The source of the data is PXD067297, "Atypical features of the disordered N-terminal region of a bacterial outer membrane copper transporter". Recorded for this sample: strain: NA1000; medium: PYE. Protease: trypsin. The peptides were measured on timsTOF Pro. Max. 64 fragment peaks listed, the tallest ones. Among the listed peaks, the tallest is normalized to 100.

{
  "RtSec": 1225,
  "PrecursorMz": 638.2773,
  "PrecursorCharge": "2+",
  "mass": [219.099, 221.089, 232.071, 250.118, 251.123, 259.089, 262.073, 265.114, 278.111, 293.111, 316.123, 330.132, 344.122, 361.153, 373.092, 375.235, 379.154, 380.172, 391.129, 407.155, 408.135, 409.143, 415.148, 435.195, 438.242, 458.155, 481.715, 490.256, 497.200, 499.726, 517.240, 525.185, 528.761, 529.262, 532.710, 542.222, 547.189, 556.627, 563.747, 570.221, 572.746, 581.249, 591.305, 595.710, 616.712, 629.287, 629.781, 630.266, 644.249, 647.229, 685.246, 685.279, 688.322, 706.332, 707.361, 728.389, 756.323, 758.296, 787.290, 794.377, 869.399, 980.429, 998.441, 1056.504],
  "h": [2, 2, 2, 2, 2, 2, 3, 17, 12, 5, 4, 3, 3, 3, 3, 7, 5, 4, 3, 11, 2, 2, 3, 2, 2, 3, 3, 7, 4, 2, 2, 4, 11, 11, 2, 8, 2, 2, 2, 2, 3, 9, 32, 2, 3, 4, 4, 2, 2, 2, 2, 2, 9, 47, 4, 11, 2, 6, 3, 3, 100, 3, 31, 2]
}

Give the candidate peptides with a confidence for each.
GGYEYDTDTVR (confident)

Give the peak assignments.
a3 = 250.118, b3 = 278.111, YE internal = 293.111, y3 = 375.235, b4 = 407.155, y4 = 490.256, y8++ = 499.726, a5 = 542.222, b5 = 570.221, y9-NH3++ = 572.746, y9++ = 581.249, y5 = 591.305, b6 = 685.246, y6-H2O = 688.322, y6 = 706.332, y7 = 869.399, y8-H2O = 980.429, y8 = 998.441

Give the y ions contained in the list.
y3, y4, y5, y6, y7, y8 and y9.

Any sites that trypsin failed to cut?
Zero.

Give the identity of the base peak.
The signal at m/z 869.399 is annotated y7: the last 7 residues (YDTDTVR), charge 1+.

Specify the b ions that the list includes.
b3, b4, b5 and b6.